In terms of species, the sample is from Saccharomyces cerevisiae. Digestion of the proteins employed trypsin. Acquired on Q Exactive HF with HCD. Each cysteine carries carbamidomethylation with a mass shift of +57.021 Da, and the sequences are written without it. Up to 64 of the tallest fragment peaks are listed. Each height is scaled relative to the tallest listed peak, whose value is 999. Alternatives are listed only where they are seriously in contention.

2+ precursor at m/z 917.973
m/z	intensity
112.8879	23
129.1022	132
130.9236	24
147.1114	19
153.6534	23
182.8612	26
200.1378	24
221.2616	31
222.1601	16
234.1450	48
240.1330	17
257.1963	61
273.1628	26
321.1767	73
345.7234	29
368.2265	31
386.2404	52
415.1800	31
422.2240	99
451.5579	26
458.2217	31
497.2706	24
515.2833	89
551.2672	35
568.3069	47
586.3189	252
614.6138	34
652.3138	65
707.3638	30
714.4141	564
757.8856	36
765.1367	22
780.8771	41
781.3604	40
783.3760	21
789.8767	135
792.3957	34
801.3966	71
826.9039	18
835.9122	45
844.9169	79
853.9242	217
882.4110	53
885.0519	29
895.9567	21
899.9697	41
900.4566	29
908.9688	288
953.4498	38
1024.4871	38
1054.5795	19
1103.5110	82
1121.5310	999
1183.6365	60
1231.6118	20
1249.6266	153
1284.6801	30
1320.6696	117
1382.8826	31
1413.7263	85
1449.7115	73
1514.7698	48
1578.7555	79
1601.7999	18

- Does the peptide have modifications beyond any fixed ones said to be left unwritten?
  No, nothing to report.

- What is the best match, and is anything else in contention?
  KKEEAKPAATETETSSK 99%

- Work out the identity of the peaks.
  1121.5310 y11
714.4141 b6
908.9688 prec-18^2
586.3189 b5
853.9242 y16^2
1249.6266 y12
789.8767 y15^2
129.1022 y1-18
1320.6696 y13
422.2240 y4
515.2833 b4
1413.7263 b13
1103.5110 y11-18
844.9169 b16^2
1578.7555 y15
1449.7115 y14
321.1767 y3
801.3966 b15^2
652.3138 y6
257.1963 b2
1183.6365 b11
882.4110 y8
386.2404 b3
1514.7698 b14
234.1450 y2
568.3069 b5-18
835.9122 b16-18^2
780.8771 y15-18^2
781.3604 y7
953.4498 y9
1024.4871 y10
757.8856 b14^2
551.2672 y5
792.3957 b15-18^2
368.2265 b3-18
458.2217 internal-KEEA
1284.6801 b12
707.3638 b13^2
497.2706 b4-18
200.1378 internal-AK
1231.6118 y12-18
147.1114 y1
1054.5795 b10
1601.7999 b15
240.1330 internal-PAA

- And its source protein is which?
  Elongation factor 1-gamma 1 (CAM1, P29547), residues 236 to 252.

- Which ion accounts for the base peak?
  m/z 1121.5310 is labelled y11, which refers to the last 11 residues (PAATETETSSK), charge 1+.

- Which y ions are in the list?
  y1, y2, y3, y4, y5, y6, y7, y8, y9, y10, y11, y12, y13, y14, y15 and y16.

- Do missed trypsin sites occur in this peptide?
  2, after K1 and K2.